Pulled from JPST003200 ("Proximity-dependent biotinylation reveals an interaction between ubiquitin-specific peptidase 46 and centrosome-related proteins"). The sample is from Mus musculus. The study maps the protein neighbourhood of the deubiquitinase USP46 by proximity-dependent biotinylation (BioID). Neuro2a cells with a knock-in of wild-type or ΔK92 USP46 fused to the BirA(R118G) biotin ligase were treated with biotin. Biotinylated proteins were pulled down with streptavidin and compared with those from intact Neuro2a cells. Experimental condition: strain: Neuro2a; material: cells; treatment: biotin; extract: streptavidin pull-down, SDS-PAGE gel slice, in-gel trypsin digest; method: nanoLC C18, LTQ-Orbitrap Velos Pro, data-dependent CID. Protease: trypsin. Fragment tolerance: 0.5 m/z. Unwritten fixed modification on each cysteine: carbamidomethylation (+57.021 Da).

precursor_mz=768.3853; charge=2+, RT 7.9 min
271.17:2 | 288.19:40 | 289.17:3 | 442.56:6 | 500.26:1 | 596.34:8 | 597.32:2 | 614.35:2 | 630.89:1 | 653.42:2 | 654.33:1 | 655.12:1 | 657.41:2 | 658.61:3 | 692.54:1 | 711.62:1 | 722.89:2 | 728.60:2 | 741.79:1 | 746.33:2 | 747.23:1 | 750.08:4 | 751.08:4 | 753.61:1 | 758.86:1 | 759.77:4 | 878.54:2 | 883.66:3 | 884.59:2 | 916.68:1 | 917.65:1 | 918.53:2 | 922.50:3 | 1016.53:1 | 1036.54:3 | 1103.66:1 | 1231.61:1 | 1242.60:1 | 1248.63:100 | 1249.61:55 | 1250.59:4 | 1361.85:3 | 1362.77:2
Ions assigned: 288.19: y2, 614.35: y5, 883.66: y7, 442.56: y7²⁺, 922.50: b7, 1036.54: b8, 1248.63: b10, 1361.85: b11, 596.34: y5-H2O, 884.59: y7 isotope, 1249.61: b10 isotope, 1362.77: b11 isotope
Top candidate: IYCTDLRNPDIR (prob. 99%)
Chemical formula: C65H106N20O21S
Mass error: -0.1 ppm
Explained intensity: 79%
Bonds covered: 5 of 11
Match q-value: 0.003
From protein: WD repeat-containing protein 48 (Wdr48, Q8BH57)
Protein's organism: Mus musculus
Measured neutral mass: 1534.756 Da